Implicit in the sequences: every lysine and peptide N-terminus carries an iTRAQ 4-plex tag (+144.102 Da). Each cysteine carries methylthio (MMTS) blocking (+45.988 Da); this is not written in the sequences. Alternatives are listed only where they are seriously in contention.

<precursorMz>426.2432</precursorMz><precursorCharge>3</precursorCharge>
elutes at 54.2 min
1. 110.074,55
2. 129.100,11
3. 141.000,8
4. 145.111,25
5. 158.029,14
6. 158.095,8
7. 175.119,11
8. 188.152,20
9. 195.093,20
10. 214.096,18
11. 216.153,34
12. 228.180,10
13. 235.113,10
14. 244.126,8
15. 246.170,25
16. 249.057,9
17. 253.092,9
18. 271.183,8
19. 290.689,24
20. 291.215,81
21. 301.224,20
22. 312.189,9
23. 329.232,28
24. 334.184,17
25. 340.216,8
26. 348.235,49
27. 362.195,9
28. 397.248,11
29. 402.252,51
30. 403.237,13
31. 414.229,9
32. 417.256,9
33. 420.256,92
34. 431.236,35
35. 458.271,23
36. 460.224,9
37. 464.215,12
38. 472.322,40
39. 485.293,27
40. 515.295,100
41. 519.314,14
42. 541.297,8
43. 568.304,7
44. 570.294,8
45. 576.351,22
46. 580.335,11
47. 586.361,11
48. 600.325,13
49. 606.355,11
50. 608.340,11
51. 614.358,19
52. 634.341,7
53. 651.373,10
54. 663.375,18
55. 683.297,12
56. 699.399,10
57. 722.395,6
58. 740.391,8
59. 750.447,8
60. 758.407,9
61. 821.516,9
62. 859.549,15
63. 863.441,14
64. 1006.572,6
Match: ALEGVSGVEK (99%)
PTMs: only the fixed ones; Formula: C50[13C]6H97N13[15N]2O18; Error: -15.7 ppm; Backbone bonds with an ion: 8 of 9; Protein: Heavy metal-binding protein, putative (AFE_2448, B7J6Y6); Observed mass: 1275.708 Da; Order taken from the database: A1-L2
Assignments: 188.152 (a1); 291.215 (y1); 329.232 (b2); 402.252 (y2-H2O); 403.237 (y2-NH3); 420.256 (y2); 458.271 (b3); 515.295 (b4); 576.351 (y4); 614.358 (b5); 663.375 (y5); 740.391 (b7-H2O); 758.407 (b7)

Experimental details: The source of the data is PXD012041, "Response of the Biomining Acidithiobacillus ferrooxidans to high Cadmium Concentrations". The origin of the sample is Acidithiobacillus ferrooxidans ATCC 53993. Conditions of this sample: strain: ATCC 53993; material: cells; itraq mix: control (114), adapted to 100 mM CdSO4 (115), 60 min shock in 75 mM CdSO4 (116). The digest was prepared with trypsin. The measurements were made on TripleTOF 5600.